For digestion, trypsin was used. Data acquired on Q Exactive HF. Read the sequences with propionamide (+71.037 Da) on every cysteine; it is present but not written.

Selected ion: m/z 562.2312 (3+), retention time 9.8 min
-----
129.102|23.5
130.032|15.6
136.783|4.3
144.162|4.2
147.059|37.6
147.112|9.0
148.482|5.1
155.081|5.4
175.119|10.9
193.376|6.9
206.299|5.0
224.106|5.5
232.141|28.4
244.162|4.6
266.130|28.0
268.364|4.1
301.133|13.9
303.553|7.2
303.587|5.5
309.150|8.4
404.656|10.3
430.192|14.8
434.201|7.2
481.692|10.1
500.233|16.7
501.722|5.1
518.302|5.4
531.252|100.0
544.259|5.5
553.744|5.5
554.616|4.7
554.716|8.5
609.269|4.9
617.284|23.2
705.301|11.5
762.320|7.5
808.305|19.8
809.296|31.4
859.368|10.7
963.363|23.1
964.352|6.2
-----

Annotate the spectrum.
y1	175.119
y2	232.141
y4	434.201
y5	531.252
y5^2	266.130
y6	705.301
y7	762.320
y8	859.368
y8^2	430.192
b7-18	808.305
b7-17	809.296
b7-18^2	404.656
b9-17	963.363
b9-18^2	481.692
int(PG)	155.081

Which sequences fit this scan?
QPCHSSDPGCPSDGR
Match confidence: confident, 99%

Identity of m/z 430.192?
At m/z 430.192 the ion is y8^2, which denotes the last 8 residues (PGCPSDGR), charge 2+.

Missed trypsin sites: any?
It has none.

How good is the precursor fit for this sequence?
The error is -0.7 ppm, given a calculated m/z of 562.2316.